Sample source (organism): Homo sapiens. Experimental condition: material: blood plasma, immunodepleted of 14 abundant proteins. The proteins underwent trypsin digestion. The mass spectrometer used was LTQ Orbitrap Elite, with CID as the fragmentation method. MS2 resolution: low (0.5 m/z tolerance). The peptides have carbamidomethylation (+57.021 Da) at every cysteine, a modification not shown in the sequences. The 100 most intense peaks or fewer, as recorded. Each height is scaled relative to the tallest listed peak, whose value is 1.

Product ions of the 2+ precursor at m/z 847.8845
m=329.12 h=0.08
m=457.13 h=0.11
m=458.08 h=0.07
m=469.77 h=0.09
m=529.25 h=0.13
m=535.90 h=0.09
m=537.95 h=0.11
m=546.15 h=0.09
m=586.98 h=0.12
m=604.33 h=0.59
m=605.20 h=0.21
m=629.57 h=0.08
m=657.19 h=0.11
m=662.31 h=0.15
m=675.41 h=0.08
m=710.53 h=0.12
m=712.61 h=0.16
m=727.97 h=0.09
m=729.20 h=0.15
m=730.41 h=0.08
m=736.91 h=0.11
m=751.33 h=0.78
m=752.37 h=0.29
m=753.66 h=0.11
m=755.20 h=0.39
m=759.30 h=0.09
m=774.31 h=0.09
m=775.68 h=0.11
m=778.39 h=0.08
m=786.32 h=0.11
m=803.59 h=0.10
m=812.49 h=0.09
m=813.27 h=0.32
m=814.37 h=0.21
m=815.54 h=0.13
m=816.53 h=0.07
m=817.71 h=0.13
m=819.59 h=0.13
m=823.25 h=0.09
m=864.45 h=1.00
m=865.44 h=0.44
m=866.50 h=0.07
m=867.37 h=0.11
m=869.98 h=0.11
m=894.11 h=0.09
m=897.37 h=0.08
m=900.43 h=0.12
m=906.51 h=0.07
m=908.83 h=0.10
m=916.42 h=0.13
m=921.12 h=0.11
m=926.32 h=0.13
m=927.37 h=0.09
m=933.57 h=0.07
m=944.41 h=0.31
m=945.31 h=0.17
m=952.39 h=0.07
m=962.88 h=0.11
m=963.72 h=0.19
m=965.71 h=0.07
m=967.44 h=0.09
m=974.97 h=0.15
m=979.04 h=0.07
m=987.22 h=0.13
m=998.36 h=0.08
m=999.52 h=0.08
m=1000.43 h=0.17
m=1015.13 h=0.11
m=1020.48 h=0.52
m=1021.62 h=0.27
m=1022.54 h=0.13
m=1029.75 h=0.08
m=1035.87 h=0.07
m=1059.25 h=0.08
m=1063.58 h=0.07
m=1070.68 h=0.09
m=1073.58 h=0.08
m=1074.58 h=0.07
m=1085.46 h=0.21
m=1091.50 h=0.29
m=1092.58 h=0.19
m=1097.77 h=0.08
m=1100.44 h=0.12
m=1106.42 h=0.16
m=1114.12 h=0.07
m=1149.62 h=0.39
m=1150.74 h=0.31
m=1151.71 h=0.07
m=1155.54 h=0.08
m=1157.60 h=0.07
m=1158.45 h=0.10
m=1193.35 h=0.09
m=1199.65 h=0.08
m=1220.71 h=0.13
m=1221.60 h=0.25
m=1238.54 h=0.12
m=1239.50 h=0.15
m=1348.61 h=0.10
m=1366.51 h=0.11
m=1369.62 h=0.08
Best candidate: GECQAEGVLFFQGD[Dehydrated]R [fairly high, 85%]; else other [very low, 15%]
Modifications: dehydration on D14; Chemical formula: C73H107N21O24S; Calculated mass: 1693.7519 Da; Error: +1.5 ppm; Share of listed intensity explained: 51%; Bonds covered: 9 of 14; Protein: Hemopexin (HPX, P02790); Protein positions: 152-166; Taxon: Homo sapiens; Precursor neutral mass: 1693.754 Da; Order taken from the database: C3-Q4, G7-V8, Q12-R15
Peak assignments: y5 at 604.33, y6 +F at 751.33, y7 +L at 864.45, y9 +GV at 1020.48, y10 +E at 1149.62, y11 +A at 1220.71, y13++ +CQ at 755.20, y14++ +E at 819.59, b5 at 546.15, b9 at 944.41, b10 +F at 1091.50, b11 +F at 1238.54, b5-NH3 at 529.25, b6-H2O at 657.19, b8-H2O at 813.27, b9-H2O at 926.32, b10-H2O at 1073.58, a10 at 1063.58, b3-H2O or y3 at 329.12, b4-H2O or y4 at 457.13, y12 or b12-H2O at 1348.61, y5 isotope at 605.20, y6 isotope at 752.37, y7 isotope at 865.44, b9 isotope at 945.31, y9 isotope at 1021.62, b10 isotope at 1092.58, y10 isotope at 1150.74